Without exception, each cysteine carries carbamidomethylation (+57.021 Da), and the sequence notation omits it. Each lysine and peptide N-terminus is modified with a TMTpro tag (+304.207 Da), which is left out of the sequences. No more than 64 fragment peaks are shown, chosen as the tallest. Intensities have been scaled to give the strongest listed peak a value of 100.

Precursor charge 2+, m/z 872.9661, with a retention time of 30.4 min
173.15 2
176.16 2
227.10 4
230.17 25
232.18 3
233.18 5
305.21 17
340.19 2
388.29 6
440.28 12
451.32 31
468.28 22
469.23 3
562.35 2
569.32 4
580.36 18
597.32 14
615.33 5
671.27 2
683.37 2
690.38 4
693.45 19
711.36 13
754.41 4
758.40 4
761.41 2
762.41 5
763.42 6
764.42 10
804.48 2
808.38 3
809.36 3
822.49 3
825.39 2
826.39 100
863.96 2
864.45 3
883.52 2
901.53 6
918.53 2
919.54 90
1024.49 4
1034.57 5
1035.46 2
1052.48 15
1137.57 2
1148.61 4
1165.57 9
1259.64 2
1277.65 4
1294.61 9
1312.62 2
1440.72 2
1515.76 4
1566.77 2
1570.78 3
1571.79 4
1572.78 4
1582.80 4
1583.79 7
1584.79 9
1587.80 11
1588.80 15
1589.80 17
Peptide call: YENDPELEK (0.99)
Modified residues: only the fixed ones; Formula: C65[13C]14H123N13[15N]4O26; Calculated mass: 1743.9176 Da; Mass error: +0.0 ppm; Cleavages seen: 8 of 8; Neutral mass: 1743.918 Da; Order taken from the database: none
Labelled peaks: y1 (451.32), y2 (580.36), y3 (693.45), y4 (822.49), y5 (919.54), y6 (1034.57), y7 (1148.61), y8 (1277.65), b1 (468.28), b2 (597.32), b3 (711.36), b4 (826.39), b6 (1052.48), b7 (1165.57), b8 (1294.61), y2-H2O (562.35), y4-H2O (804.48), y5-H2O (901.53), y8-H2O (1259.64), b4-H2O (808.38), b4-NH3 (809.36), b6-NH3 (1035.46), a1 (440.28), a2 (569.32), a3 (683.37), a6 (1024.49), a7 (1137.57), prec-H2O++ (863.96), prec-NH3++ (864.45), int. PE (227.10), int. PEL (340.19), int. PELE (469.23), whole tag (305.21)

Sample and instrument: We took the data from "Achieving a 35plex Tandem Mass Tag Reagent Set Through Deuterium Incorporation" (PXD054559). Sample: Homo sapiens. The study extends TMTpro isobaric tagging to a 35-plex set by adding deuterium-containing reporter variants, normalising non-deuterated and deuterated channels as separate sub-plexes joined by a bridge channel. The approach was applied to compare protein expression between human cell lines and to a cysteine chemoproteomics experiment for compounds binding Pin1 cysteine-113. The sample: material: cells. Enzyme used for proteolysis: trypsin. Ion dissociation was performed by HCD.